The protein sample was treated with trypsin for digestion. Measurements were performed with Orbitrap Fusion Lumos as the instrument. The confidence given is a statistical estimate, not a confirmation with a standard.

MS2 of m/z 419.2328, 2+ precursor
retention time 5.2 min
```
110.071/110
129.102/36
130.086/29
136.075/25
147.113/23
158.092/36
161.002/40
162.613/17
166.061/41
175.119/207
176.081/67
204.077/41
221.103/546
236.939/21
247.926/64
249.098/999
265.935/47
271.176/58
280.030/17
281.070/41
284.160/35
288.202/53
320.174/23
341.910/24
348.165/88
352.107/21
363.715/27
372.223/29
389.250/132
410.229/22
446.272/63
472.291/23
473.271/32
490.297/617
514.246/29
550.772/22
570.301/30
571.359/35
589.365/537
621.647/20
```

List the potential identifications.
[-17.0265]-QHVTTLR (99%)

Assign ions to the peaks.
110.071: imm H, 158.092: y_1-NH3, 175.119: y_1, 221.103: a_2, 249.098: b_2, 271.176: y_2-NH3, 288.202: y_2, 320.174: a_3, 348.165: b_3, 363.715: y_6 2+, 372.223: y_3-NH3, 389.250: y_3, 410.229: prec-H2O 2+, 472.291: y_4-H2O, 473.271: y_4-NH3, 490.297: y_4, 571.359: y_5-H2O, 589.365: y_5